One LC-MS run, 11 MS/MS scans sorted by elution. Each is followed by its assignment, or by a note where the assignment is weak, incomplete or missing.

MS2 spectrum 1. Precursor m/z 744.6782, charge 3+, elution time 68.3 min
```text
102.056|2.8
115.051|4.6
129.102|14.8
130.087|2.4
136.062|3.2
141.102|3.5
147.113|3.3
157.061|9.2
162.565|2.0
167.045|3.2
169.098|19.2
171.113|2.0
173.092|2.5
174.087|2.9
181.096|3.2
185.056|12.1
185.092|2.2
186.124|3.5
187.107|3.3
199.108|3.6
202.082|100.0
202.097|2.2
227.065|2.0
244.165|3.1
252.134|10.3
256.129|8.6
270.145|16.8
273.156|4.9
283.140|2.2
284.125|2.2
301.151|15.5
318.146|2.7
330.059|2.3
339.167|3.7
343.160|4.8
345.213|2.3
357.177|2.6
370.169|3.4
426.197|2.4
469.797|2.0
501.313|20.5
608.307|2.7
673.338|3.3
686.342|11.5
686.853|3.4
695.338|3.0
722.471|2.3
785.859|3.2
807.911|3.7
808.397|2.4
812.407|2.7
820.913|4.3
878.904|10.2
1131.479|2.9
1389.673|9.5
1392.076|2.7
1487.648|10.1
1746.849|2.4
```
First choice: SNVSSPATPTASSSSSTT(+79.97)PTRK at M+1
Posterior probability: 25%
Alternatives: SNVSSPATPTASSSSS(+79.97)TTPTRK at M+1, probability 10%; SNVSSPATPTASSSS(+79.97)STTPTRK at M+1, probability 10%; SNVSSPATPTASS(+79.97)SSSTTPTRK at M+1, probability 10%
Labelled peaks (first sequence):
| m/z | ion |
|---|---|
| 147.113 | y1 |
| 501.313 | y4 |
| 1487.648 | y14 |
| 878.904 | y17++ |
| 202.082 | b2 |
| 301.151 | b3 |
| 129.102 | y1-H2O |
| 130.087 | y1-NH3 |
| 785.859 | y15-H2O++ |
| 185.056 | b2-NH3 |
| 283.140 | b3-H2O |
| 284.125 | b3-NH3 |
| 370.169 | b4-H2O |
| 174.087 | a2 |
| 273.156 | a3 |
| 141.102 | int PA-CO |
| 169.098 | int PA |
| 171.113 | int TP-CO |
| 173.092 | int AT |
| 181.096 | int TP-H2O |
| 185.092 | int SP |
| 187.107 | int VS |
| 199.108 | int TP |
| 252.134 | int PAT-H2O |
| 256.129 | int SPA |
| 270.145 | int PAT |
| 343.160 | int SSPA |
| 357.177 | int SPAT |

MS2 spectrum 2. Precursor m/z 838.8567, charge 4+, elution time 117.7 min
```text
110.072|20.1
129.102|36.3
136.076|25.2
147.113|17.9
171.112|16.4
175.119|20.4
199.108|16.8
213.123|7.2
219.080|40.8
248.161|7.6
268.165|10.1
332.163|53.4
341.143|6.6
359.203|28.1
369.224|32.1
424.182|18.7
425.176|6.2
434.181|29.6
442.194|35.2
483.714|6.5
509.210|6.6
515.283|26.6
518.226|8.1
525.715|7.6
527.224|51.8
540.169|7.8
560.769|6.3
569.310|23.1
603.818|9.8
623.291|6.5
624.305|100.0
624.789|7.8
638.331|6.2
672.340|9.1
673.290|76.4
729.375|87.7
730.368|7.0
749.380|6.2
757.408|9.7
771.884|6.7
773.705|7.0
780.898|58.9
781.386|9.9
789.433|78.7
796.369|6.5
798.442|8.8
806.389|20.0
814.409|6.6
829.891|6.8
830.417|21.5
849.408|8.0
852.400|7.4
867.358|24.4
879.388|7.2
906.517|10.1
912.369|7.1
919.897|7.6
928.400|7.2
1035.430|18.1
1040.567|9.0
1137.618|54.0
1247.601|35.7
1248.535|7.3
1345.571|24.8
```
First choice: SGSSHAPQDVS(+79.97)LSYPQHHVGNSSPTSTS(+79.97)PSR at M+1
Posterior probability: 20%
Alternatives: SGSSHAPQDVSLSYPQHHVGNSS(+79.97)PTSTS(+79.97)PSR at M+1, probability 10%; SGSSHAPQDVSLS(+79.97)YPQHHVGNSSPTSTS(+79.97)PSR at M+1, probability 10%; SGSSHAPQDVSLSYPQHHVGNS(+79.97)SPTSTS(+79.97)PSR at M+1, probability 5%
Labelled peaks (first sequence):
| m/z | ion |
|---|---|
| 175.119 | y1 |
| 359.203 | y3 |
| 912.369 | y8 |
| 928.400 | y17++ |
| 527.224 | b6 |
| 867.358 | b9 |
| 434.181 | b9++ |
| 483.714 | b10++ |
| 814.409 | y8-H3PO4 |
| 919.897 | y17-NH3++ |
| 509.210 | b6-H2O |
| 425.176 | b9-H2O++ |
| 1035.430 | b11-H3PO4 |
| 518.226 | b11-H3PO4++ |
| 341.143 | int PQD |
| 110.072 | imm H |
| 136.076 | imm Y |

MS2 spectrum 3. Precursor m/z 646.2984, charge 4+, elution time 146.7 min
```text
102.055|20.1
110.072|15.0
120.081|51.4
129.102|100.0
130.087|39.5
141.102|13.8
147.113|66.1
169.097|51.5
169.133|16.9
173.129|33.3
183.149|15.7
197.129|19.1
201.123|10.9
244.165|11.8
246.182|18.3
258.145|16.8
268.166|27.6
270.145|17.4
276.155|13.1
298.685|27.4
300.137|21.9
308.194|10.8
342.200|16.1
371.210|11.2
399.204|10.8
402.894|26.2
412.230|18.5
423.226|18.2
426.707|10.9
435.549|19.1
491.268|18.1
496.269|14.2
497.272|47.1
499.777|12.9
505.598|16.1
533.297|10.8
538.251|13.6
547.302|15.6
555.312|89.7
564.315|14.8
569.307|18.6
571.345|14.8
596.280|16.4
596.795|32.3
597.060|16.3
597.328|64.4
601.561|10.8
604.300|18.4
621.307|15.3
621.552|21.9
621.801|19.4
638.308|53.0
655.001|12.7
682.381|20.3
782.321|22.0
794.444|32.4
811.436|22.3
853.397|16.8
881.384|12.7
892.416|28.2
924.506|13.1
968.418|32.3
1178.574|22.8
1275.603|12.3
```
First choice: TRRLS(+79.97)SAS(+79.97)TGKPPLSVEDDFEK at M+2
Posterior probability: 40%
Alternatives: TRRLS(+79.97)SAST(+79.97)GKPPLSVEDDFEK at M+2, probability 25%; T(+79.97)RRLSSAS(+79.97)TGKPPLSVEDDFEK at M+2, probability 15%; T(+79.97)RRLSSAST(+79.97)GKPPLSVEDDFEK at M+2, probability 10%
Labelled peaks (first sequence):
| m/z | ion |
|---|---|
| 147.113 | y1 |
| 276.155 | y2 |
| 423.226 | y3 |
| 538.251 | y4 |
| 782.321 | y6 |
| 881.384 | y7 |
| 968.418 | y8 |
| 1275.603 | y11 |
| 638.308 | y11++ |
| 426.707 | b7++ |
| 129.102 | y1-H2O |
| 130.087 | y1-NH3 |
| 258.145 | y2-H2O |
| 298.685 | b5-H3PO4++ |
| 342.200 | b6-H3PO4++ |
| 604.300 | b11-H3PO4++ |
| 621.307 | precursor-H3PO4++++ |
| 308.194 | int PPL |
| 102.055 | imm E |
| 120.081 | imm F |
| 621.552 | precursor-H3PO4++++ iso1 |
| 621.801 | precursor-H3PO4++++ iso2 |

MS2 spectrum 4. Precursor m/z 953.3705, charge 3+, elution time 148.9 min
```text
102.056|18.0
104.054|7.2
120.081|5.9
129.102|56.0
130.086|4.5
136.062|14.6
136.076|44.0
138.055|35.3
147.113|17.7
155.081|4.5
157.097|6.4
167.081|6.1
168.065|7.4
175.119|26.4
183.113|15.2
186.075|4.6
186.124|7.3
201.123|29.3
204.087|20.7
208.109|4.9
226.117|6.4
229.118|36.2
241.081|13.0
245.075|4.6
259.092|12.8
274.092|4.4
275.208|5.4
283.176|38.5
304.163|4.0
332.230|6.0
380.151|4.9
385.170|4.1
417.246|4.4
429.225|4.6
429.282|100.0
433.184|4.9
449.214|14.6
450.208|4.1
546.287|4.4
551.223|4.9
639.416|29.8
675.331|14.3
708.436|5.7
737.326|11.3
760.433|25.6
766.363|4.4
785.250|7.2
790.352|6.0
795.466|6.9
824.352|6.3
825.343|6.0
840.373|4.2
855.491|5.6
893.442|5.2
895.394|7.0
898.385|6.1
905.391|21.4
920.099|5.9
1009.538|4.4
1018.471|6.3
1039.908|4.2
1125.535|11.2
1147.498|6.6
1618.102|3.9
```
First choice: LDSSEMDHS(+79.97)ENEDYTMSS(+79.97)PLPGKK at M+1
Posterior probability: 25%
Alternatives: LDSSEMDHSENEDY(+79.97)TMSS(+79.97)PLPGKK at M+1, probability 25%; LDSS(+79.97)EMDHSENEDYTMSS(+79.97)PLPGKK at M+1, probability 20%; LDS(+79.97)SEMDHSENEDYTMSS(+79.97)PLPGKK at M+1, probability 10%
Labelled peaks (first sequence):
| m/z | ion |
|---|---|
| 147.113 | y1 |
| 275.208 | y2 |
| 332.230 | y3 |
| 429.282 | y4 |
| 639.416 | y6 |
| 893.442 | y8 |
| 1125.535 | y10 |
| 229.118 | b2 |
| 785.250 | b13++ |
| 129.102 | y1-H2O |
| 130.086 | y1-NH3 |
| 708.436 | y7-H3PO4 |
| 795.466 | y8-H3PO4 |
| 385.170 | b4-H2O |
| 201.123 | a2 |
| 283.176 | int PGK |
| 102.056 | imm E |
| 104.054 | imm M |
| 136.076 | imm Y |

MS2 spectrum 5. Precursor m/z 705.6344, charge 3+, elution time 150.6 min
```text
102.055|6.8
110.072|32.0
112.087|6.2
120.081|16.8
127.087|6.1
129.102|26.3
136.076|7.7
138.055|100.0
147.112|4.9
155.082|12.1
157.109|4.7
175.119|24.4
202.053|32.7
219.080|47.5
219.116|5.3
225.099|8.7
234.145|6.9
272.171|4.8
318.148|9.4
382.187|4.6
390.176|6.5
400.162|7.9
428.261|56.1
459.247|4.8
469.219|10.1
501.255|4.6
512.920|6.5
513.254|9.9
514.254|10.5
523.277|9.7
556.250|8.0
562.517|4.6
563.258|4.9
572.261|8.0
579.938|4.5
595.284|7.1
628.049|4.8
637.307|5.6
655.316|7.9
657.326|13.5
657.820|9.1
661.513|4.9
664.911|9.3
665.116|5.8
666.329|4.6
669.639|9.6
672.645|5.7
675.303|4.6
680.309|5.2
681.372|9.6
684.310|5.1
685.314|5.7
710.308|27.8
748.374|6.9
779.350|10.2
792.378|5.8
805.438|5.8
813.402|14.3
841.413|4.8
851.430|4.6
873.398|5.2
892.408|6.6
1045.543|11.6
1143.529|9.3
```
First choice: AM(+15.99)VSPFHSPPST(+79.97)PSS(+79.97)PGVR at M+1
Posterior probability: 55%
Alternatives: AM(+15.99)VSPFHSPPS(+79.97)TPSS(+79.97)PGVR at M+1, probability 20%; AM(+15.99)VSPFHSPPST(+79.97)PS(+79.97)SPGVR at M+1, probability 10%
Labelled peaks (first sequence):
| m/z | ion |
|---|---|
| 175.119 | y1 |
| 428.261 | y4 |
| 779.350 | y7 |
| 390.176 | y7++ |
| 219.080 | b2 |
| 318.148 | b3 |
| 873.398 | b8 |
| 157.109 | y1-H2O |
| 681.372 | y7-H3PO4 |
| 1143.529 | y11-H3PO4 |
| 572.261 | y11-H3PO4++ |
| 684.310 | y13-H3PO4++ |
| 155.082 | b2-CH4SO |
| 672.645 | precursor-H3PO4+++ |
| 382.187 | int PFH |
| 469.219 | int SPFH |
| 110.072 | imm H |
| 112.087 | imm R-NH3 |
| 120.081 | imm F |

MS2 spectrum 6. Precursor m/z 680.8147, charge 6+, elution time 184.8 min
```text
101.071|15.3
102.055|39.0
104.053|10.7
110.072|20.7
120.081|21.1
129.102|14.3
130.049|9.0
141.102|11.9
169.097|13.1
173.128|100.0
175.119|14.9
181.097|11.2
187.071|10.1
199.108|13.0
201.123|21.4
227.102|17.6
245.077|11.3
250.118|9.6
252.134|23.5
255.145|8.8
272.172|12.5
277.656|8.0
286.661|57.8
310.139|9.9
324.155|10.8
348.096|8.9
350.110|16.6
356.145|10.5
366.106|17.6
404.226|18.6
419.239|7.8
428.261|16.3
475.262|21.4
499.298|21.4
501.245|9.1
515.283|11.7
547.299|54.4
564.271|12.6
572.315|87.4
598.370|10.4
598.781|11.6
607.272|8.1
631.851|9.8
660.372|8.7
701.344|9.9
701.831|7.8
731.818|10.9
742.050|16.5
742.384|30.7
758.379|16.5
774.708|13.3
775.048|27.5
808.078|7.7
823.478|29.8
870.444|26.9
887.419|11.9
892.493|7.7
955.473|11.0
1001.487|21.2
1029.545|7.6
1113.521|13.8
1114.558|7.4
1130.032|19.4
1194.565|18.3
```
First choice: RYVQPPEMIGPMRPEQFSDEVEPAT(+79.97)PEEGEPATQR at M+2
Posterior probability: 99%
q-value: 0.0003
Labelled peaks:
| m/z | ion |
|---|---|
| 175.119 | y1 |
| 404.226 | y3 |
| 475.262 | y4 |
| 572.315 | y5 |
| 286.661 | y5++ |
| 758.379 | y7 |
| 887.419 | y8 |
| 1113.521 | y10 |
| 731.818 | y13++ |
| 419.239 | b3 |
| 547.299 | b4 |
| 870.444 | b7 |
| 1001.487 | b8 |
| 501.245 | b8++ |
| 955.473 | b16++ |
| 1130.032 | b19++ |
| 1194.565 | b20++ |
| 277.656 | y5-H2O++ |
| 598.781 | y11-H3PO4++ |
| 141.102 | int PA-CO |
| 169.097 | int PA |
| 187.071 | int EG |
| 199.108 | int PE-CO |
| 227.102 | int PE |
| 245.077 | int DE |
| 324.155 | int PPE |
| 350.110 | int PAT(+79.97) |
| 356.145 | int PEE |
| 101.071 | imm Q |
| 102.055 | imm E |
| 104.053 | imm M |
| 120.081 | imm F |

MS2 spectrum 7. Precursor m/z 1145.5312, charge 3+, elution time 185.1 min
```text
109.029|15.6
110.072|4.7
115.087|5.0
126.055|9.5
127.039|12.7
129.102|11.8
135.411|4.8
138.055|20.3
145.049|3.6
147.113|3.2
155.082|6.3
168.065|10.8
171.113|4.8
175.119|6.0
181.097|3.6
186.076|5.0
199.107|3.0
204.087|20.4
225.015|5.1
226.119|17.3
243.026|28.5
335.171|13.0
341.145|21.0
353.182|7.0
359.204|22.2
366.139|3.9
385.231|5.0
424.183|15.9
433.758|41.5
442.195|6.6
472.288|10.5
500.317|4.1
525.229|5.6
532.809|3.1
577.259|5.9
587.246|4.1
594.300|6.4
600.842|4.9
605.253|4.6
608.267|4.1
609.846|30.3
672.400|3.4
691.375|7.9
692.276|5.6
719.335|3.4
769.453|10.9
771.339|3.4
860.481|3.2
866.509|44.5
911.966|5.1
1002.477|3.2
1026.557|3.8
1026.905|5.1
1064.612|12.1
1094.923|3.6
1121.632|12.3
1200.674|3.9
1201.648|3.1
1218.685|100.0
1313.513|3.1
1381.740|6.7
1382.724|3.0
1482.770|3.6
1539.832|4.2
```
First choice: TSSDS(+79.97)ALHTSVM(+15.99)NPSPQDTYPGPTPPSILPSR at M+1
Posterior probability: 20%
Alternatives: TSS(+79.97)DSALHTSVM(+15.99)NPSPQDTYPGPTPPSILPSR at M+1, probability 20%; T(+79.97)SSDSALHTSVM(+15.99)NPSPQDTYPGPTPPSILPSR at M+1, probability 15%; TS(+79.97)SDSALHTSVM(+15.99)NPSPQDTYPGPTPPSILPSR at M+1, probability 15%
Labelled peaks (first sequence):
| m/z | ion |
|---|---|
| 175.119 | y1 |
| 359.204 | y3 |
| 472.288 | y4 |
| 672.400 | y6 |
| 769.453 | y7 |
| 385.231 | y7++ |
| 866.509 | y8 |
| 433.758 | y8++ |
| 1064.612 | y10 |
| 532.809 | y10++ |
| 1121.632 | y11 |
| 1218.685 | y12 |
| 609.846 | y12++ |
| 1381.740 | y13 |
| 691.375 | y13++ |
| 911.966 | y17++ |
| 1313.513 | b12 |
| 1026.905 | b19++ |
| 1200.674 | y12-H2O |
| 1201.648 | y12-NH3 |
| 600.842 | y12-H2O++ |
| 608.267 | b12-H3PO4++ |
| 155.082 | int PG |
| 171.113 | int PT-CO |
| 181.097 | int PT-H2O |
| 199.107 | int PT |
| 226.119 | int PQ |
| 341.145 | int PQD |
| 353.182 | int PGPT |
| 442.195 | int PQDT |
| 525.229 | int PSPQD |
| 605.253 | int PQDTY |
| 110.072 | imm H |

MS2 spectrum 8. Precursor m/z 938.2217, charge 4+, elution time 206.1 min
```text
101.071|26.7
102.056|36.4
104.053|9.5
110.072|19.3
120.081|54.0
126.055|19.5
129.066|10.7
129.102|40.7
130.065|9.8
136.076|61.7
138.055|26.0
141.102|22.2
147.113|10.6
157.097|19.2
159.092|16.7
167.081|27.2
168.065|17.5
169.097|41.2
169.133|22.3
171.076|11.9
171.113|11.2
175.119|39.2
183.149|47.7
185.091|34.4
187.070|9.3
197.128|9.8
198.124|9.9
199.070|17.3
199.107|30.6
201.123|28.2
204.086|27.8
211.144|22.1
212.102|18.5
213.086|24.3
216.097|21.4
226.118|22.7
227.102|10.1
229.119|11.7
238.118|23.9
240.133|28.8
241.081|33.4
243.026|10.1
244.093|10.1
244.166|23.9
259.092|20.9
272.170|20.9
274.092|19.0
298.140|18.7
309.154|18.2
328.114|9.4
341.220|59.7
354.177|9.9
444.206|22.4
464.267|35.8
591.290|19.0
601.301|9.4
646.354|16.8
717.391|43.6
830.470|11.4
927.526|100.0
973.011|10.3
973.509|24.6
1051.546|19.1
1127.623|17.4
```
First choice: no reliable match

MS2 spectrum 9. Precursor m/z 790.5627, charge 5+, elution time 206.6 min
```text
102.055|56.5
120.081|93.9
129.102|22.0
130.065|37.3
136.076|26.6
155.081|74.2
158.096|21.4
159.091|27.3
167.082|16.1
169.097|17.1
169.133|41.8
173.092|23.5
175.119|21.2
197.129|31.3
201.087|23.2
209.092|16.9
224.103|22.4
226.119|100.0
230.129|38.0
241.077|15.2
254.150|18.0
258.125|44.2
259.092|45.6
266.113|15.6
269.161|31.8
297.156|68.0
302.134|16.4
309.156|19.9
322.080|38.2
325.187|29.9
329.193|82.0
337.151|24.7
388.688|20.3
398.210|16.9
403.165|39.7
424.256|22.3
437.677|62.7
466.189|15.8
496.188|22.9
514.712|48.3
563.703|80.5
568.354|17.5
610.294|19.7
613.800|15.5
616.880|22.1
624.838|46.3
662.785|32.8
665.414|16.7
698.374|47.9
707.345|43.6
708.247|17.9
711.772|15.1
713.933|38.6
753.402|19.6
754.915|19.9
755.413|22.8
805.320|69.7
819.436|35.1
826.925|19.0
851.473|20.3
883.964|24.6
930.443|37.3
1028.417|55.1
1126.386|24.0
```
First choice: WAPVGAVAEARPGATAFLEEATAEEPGAAPGS(+79.97)PPDS(+79.97)PGR at M+2
Posterior probability: 90%
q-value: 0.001
Labelled peaks:
| m/z | ion |
|---|---|
| 175.119 | y1 |
| 329.193 | y3 |
| 496.188 | y4 |
| 805.320 | y7 |
| 403.165 | y7++ |
| 1126.386 | y10 |
| 563.703 | y10++ |
| 711.772 | y14++ |
| 258.125 | b2 |
| 753.402 | b16++ |
| 826.925 | b17++ |
| 398.210 | y4-H3PO4 |
| 610.294 | y6-H3PO4 |
| 707.345 | y7-H3PO4 |
| 437.677 | y8-H3PO4++ |
| 466.189 | y9-H3PO4++ |
| 1028.417 | y10-H3PO4 |
| 514.712 | y10-H3PO4++ |
| 662.785 | y14-H3PO4++ |
| 230.129 | a2 |
| 155.081 | int PG |
| 169.097 | int AP |
| 169.133 | int PV-CO |
| 173.092 | int AT |
| 197.129 | int PV |
| 201.087 | int AE |
| 226.119 | int PGA |
| 254.150 | int PVG |
| 259.092 | int EE |
| 297.156 | int PGAA |
| 302.134 | int EAT |
| 322.080 | int PGS(+79.97) |
| 325.187 | int APVG |
| 424.256 | int PVGAV |
| 102.055 | imm E |
| 120.081 | imm F |
| 159.091 | imm W |

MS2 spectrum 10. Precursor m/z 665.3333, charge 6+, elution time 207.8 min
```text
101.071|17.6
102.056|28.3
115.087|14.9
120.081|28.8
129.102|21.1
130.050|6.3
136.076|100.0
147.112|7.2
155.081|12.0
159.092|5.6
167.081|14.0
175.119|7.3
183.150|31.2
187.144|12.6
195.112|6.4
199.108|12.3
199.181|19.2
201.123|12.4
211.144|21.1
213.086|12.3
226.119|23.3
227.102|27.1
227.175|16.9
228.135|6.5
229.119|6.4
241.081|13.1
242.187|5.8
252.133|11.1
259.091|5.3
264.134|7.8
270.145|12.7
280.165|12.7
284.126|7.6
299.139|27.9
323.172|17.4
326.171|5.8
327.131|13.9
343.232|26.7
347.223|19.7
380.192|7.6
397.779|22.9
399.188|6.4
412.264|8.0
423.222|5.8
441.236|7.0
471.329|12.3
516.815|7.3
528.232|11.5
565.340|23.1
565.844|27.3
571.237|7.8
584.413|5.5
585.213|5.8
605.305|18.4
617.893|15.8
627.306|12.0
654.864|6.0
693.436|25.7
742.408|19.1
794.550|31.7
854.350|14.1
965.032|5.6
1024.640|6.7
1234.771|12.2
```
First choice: YYPTAEEVY(+79.97)GPEVETIVQEEDTQPLTEPIIKPVK at M+2
Posterior probability: 55%
Alternatives: YYPTAEEVYGPEVET(+79.97)IVQEEDTQPLTEPIIKPVK at M+2, probability 15%; YYPTAEEVYGPEVETIVQEEDT(+79.97)QPLTEPIIKPVK at M+2, probability 10%; YYPT(+79.97)AEEVYGPEVETIVQEEDTQPLTEPIIKPVK at M+2, probability 5%
Labelled peaks (first sequence):
| m/z | ion |
|---|---|
| 147.112 | y1 |
| 343.232 | y3 |
| 471.329 | y4 |
| 584.413 | y5 |
| 794.550 | y7 |
| 397.779 | y7++ |
| 1024.640 | y9 |
| 1234.771 | y11 |
| 617.893 | y11++ |
| 412.264 | y11+++ |
| 327.131 | b2 |
| 854.350 | b7 |
| 129.102 | y1-H2O |
| 299.139 | a2 |
| 252.133 | int PTA-H2O |
| 270.145 | int PTA |
| 284.126 | int GPE |
| 326.171 | int PEV |
| 399.188 | int PTAE |
| 441.236 | int PLTE |
| 528.232 | int PTAEE |
| 101.071 | imm Q |
| 102.056 | imm E |
| 136.076 | imm Y |

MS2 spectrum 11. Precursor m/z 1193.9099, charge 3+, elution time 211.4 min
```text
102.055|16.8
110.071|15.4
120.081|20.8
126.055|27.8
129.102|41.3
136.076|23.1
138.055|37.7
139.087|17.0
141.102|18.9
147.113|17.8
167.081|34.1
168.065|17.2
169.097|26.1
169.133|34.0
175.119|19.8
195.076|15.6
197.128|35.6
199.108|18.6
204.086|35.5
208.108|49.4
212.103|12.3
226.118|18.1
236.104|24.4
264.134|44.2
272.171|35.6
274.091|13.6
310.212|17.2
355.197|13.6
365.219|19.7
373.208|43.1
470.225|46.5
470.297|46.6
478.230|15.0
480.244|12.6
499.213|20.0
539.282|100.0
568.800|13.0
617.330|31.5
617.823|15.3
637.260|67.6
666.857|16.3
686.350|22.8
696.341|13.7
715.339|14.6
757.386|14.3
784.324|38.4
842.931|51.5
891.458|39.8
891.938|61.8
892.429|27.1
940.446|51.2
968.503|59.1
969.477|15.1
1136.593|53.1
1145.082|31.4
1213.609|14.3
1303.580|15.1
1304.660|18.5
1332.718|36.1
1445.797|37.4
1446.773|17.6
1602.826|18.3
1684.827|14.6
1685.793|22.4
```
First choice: KILDPNTGEPAPVLSS(+79.97)PPPADVSTFLAFPS(+79.97)PEK at M+1
Posterior probability: 85%
Labelled peaks:
| m/z | ion |
|---|---|
| 147.113 | y1 |
| 373.208 | y3 |
| 637.260 | y5 |
| 784.324 | y6 |
| 1303.580 | y11 |
| 1685.793 | y15 |
| 940.446 | y17++ |
| 470.297 | b4 |
| 968.503 | b9 |
| 1136.593 | b11 |
| 568.800 | b11++ |
| 617.330 | b12++ |
| 1332.718 | b13 |
| 666.857 | b13++ |
| 1445.797 | b14 |
| 129.102 | y1-H2O |
| 355.197 | y3-H2O |
| 539.282 | y5-H3PO4 |
| 686.350 | y6-H3PO4 |
| 757.386 | y7-H3PO4 |
| 842.931 | y16-H3PO4++ |
| 891.458 | y17-H3PO4++ |
| 169.133 | b3-H2O++ |
| 141.102 | int PA-CO |
| 169.097 | int PA |
| 197.128 | int PV |
| 212.103 | int PN |
| 310.212 | int PVL |
| 365.219 | int PAPV |
| 470.225 | int PADVS |
| 478.230 | int PPPAD |
| 480.244 | int PPADV |
| 499.213 | int PNTGE |
| 102.055 | imm E |
| 120.081 | imm F |

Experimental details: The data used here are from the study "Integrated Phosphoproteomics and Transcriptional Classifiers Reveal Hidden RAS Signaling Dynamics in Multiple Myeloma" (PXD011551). Taxon: Homo sapiens. Cells lysed in guanidine HCl, trypsin digested, desalted on C18, phosphopeptides enriched by Fe3+-IMAC; nanoLC 3.5 h gradient on C18, Q Exactive Plus, data-dependent HCD, label-free. Conditions of this sample: health: multiple myeloma; strain: AMO-1; extract: phosphopeptide enrichment (Fe3+-IMAC). Proteolysis was carried out with trypsin. Precursors were fragmented using HCD; instrument: Q Exactive Plus.